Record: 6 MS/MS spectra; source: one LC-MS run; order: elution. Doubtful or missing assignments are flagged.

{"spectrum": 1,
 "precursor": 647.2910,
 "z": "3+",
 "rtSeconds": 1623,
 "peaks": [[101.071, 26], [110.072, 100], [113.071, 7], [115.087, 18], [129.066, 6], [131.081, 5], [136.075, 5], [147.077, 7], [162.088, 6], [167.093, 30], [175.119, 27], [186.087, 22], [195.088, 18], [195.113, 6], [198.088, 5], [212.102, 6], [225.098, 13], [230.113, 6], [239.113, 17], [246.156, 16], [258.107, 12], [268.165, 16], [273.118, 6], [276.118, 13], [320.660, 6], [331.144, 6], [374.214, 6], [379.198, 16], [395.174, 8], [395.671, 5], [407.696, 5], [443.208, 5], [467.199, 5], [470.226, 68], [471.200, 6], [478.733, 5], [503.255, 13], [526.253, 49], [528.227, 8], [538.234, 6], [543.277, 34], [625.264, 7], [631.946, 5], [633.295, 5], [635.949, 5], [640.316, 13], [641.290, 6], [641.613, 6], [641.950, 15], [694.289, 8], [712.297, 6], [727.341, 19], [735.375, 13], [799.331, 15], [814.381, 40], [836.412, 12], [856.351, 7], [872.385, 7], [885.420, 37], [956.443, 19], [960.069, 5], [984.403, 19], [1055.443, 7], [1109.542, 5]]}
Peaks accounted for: 101.071 = imm(Q), 110.072 = imm(H), 167.093 = a1, 175.119 = y1, 186.087 = internal GQ, 195.088 = b1, 212.102 = internal TQ-H2O, 225.098 = internal SH, 230.113 = internal TQ, 246.156 = y2, 258.107 = internal EQ, 273.118 = internal SGQ, 320.660 = y5^2+, 374.214 = y3, 407.696 = y7^2+, 443.208 = y8^2+, 470.226 = y9-NH3^2+, 478.733 = y9^2+, 503.255 = y4, 528.227 = b10^2+, 538.234 = b4, 625.264 = b5, 640.316 = y5, 641.290 = parent-H2O^3+, 641.613 = parent-NH3^3+, 694.289 = b6-H2O, 712.297 = b6, 727.341 = y6, 799.331 = b7, 814.381 = y7, 856.351 = b8, 885.420 = y8, 956.443 = y9, 984.403 = b9, 1055.443 = b10
Top candidate: [Carbamidomethyl]-HTQNSSSGQAASSHEQAR [low]; H[Carbamidomethyl]TQNSSSGQAASSHEQAR [very low]
The doubt is over which residue is modified.

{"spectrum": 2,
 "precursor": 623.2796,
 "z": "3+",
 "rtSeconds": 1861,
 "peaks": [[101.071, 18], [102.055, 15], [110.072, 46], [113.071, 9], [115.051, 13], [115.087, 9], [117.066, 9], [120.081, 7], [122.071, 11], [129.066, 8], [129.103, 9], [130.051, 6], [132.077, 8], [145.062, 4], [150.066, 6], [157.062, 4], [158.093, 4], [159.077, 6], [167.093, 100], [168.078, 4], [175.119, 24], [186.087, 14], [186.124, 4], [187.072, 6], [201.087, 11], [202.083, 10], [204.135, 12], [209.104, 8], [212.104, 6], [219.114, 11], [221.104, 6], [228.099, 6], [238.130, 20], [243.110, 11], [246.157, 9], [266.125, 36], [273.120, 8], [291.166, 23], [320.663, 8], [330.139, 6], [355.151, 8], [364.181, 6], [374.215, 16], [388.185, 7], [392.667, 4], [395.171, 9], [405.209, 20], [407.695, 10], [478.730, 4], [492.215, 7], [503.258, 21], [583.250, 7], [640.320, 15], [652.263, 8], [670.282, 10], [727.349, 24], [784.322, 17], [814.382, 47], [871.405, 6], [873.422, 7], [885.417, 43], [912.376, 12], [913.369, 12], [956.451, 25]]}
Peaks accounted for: 101.071 = imm(Q), 102.055 = imm(E), 110.072 = imm(H), 115.051 = internal GG, 117.066 = internal SG-CO, 145.062 = internal SG, 158.093 = y1-NH3, 159.077 = internal AS, 167.093 = a1, 175.119 = y1, 186.087 = internal GQ, 201.087 = internal AE, 202.083 = internal SGG, 238.130 = a2, 243.110 = internal GGQ, 246.157 = y2, 266.125 = b2, 320.663 = y5^2+, 330.139 = internal SGGQ, 355.151 = b7-H2O^2+, 364.181 = y6^2+, 374.215 = y3, 392.667 = b8^2+, 395.171 = b3, 407.695 = y7^2+, 478.730 = y9^2+, 492.215 = b10^2+, 503.258 = y4, 583.250 = b5, 640.320 = y5, 652.263 = b6-H2O, 670.282 = b6, 727.349 = y6, 784.322 = b8, 814.382 = y7, 885.417 = y8, 912.376 = b9, 956.451 = y9
Top candidate: [Carbamidomethyl]-HAETSSGGQAASSHEQAR [low]; H[Carbamidomethyl]AETSSGGQAASSHEQAR [very low]
The doubt is over which residue is modified.

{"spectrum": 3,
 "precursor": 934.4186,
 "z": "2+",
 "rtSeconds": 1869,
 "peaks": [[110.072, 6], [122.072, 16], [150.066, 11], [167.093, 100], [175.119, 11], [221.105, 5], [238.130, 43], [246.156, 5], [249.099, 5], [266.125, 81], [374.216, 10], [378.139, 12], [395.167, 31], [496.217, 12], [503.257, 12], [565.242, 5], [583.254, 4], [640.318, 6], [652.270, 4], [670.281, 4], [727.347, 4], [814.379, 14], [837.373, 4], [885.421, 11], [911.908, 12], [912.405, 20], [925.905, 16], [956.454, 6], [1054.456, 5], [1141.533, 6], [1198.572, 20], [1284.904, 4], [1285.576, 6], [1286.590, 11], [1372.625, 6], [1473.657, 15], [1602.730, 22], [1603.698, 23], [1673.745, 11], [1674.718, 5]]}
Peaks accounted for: 110.072 = imm(H), 167.093 = a1, 175.119 = y1, 238.130 = a2, 246.156 = y2, 266.125 = b2, 374.216 = y3, 395.167 = b3, 496.217 = b4, 503.257 = y4, 565.242 = b5-H2O, 583.254 = b5, 640.318 = y5, 652.270 = b6-H2O, 670.281 = b6, 727.347 = y6, 814.379 = y7, 837.373 = y17^2+, 885.421 = y8, 925.905 = parent-NH3^2+, 956.454 = y9, 1054.456 = b11, 1141.533 = y11, 1198.572 = y12, 1285.576 = y13, 1372.625 = y14, 1473.657 = y15, 1602.730 = y16, 1673.745 = y17
Top candidate: [Carbamidomethyl]-HAETSSGGQAASSHEQAR [low]; H[Carbamidomethyl]AETSSGGQAASSHEQAR [low]
The doubt is over which residue is modified.

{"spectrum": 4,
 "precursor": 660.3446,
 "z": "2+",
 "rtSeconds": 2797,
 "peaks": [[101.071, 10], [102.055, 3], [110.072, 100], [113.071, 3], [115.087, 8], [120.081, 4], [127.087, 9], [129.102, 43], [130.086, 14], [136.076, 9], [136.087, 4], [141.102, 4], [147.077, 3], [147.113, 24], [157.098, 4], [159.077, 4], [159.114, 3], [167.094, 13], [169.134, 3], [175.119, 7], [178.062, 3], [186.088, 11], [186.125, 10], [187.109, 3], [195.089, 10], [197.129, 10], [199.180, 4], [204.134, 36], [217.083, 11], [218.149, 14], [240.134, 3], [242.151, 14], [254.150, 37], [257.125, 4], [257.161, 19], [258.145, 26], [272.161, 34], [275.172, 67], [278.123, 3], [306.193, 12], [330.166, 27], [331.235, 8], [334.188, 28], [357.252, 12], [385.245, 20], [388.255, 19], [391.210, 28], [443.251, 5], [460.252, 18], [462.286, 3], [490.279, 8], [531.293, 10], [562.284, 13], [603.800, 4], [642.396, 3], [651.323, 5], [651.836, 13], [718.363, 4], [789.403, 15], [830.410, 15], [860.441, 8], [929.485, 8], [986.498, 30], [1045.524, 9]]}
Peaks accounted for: 101.071 = imm(Q), 110.072 = imm(H), 129.102 = y1-H2O, 130.086 = y1-NH3, 147.113 = y1, 157.098 = internal GV, 167.094 = internal GH-CO, 169.134 = a2, 186.088 = internal NA, 186.125 = y2-H2O, 187.109 = y2-NH3, 195.089 = internal GH, 197.129 = b2, 204.134 = y2, 257.125 = internal NAA, 257.161 = y3-H2O, 258.145 = y3-NH3, 275.172 = y3, 306.193 = a3, 334.188 = b3, 391.210 = b4, 460.252 = y5, 462.286 = a5, 490.279 = b5, 531.293 = y6, 562.284 = y12^2+, 651.836 = parent-NH3^2+, 718.363 = b7, 789.403 = b8, 830.410 = y9, 860.441 = b9, 929.485 = y10, 986.498 = y11, 1045.524 = b11
Top candidate: [Delta:H(2)C(2)]-LGHGVNNAAGQAGK [medium]

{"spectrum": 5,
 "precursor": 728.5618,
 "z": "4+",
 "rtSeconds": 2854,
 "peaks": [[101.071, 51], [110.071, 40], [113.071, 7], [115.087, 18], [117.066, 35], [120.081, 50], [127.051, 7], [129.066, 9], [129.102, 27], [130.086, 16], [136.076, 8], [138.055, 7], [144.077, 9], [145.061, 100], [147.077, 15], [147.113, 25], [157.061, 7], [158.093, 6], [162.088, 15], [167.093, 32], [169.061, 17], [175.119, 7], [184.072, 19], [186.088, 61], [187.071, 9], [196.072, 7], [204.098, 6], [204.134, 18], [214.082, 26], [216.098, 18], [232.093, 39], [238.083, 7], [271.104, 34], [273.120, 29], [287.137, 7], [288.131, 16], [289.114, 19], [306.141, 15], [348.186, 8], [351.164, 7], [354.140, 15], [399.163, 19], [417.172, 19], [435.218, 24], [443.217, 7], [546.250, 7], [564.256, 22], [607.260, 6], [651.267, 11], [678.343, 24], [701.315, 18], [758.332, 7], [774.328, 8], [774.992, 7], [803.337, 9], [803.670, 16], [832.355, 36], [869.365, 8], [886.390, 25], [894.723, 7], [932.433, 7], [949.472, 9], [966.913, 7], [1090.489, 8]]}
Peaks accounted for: 101.071 = imm(Q), 110.071 = imm(H), 117.066 = a2, 120.081 = imm(F), 127.051 = b2-H2O, 129.102 = y1-H2O, 130.086 = y1-NH3, 145.061 = b2, 147.113 = y1, 158.093 = internal GQ-CO, 186.088 = internal GQ, 204.098 = a3, 204.134 = y2, 214.082 = b3-H2O, 216.098 = internal QS, 232.093 = b3, 271.104 = b4-H2O, 273.120 = internal SGQ, 289.114 = b4, 348.186 = y4, 351.164 = y7^2+, 354.140 = internal HES, 399.163 = b5-H2O, 417.172 = b5, 435.218 = y5, 546.250 = y6-H2O, 564.256 = y6, 607.260 = b13-H2O^2+, 651.267 = b14-NH3^2+, 701.315 = y7, 774.328 = y24^3+, 803.337 = y25^3+, 803.670 = y25^3+ M+1, 832.355 = y26^3+, 869.365 = y19^2+, 886.390 = y9, 1090.489 = y11
Top candidate: SGSGQSSGFGQH[Carbamidomethyl]GSGSGQSSGFGQHESGSGK [low]

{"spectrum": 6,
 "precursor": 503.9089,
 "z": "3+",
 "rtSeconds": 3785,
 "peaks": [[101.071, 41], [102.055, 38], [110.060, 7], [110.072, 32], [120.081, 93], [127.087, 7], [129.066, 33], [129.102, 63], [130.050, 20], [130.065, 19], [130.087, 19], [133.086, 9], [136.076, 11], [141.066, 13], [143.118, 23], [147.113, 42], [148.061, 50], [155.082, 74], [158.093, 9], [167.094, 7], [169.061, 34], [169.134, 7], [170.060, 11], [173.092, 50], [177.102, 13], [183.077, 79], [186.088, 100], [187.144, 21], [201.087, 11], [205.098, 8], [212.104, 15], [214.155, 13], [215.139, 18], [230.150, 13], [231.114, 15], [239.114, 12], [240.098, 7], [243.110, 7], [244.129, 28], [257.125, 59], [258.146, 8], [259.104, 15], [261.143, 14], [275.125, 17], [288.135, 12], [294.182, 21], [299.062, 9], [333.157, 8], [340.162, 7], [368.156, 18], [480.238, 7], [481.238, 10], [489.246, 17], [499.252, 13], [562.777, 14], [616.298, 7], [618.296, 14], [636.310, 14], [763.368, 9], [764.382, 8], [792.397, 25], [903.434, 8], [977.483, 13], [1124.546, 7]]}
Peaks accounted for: 101.071 = imm(Q), 102.055 = a1, 110.072 = imm(H), 120.081 = imm(F), 130.050 = y1-H2O, 148.061 = y1, 173.092 = a2, 183.077 = b2-H2O, 201.087 = b2, 240.098 = b3-H2O, 243.110 = internal GQG, 257.125 = internal AGQ, 261.143 = y2, 333.157 = internal GQF, 368.156 = b4-H2O, 480.238 = y9-H2O^2+, 481.238 = y4-H2O, 489.246 = y9^2+, 499.252 = y4, 562.777 = y10^2+, 618.296 = y5-H2O, 636.310 = y5, 792.397 = y7, 903.434 = y8-NH3, 977.483 = y9, 1124.546 = y10
Top candidate: EAGQFGQGVHHTLE [high]

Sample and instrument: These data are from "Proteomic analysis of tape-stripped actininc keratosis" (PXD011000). The origin of the sample is Homo sapiens. Tape-stripped stratum corneum; RapiGest extraction with sonication and heating, TCEP reduction, iodoacetamide alkylation, trypsin digestion, Oasis HLB desalting; label-free LC-MS/MS on Q Exactive. Conditions of this sample: material: skin stratum corneum (tape strip); clinical group: normal skin. Proteolysis: trypsin. Precursors were fragmented using HCD; instrument: Q Exactive.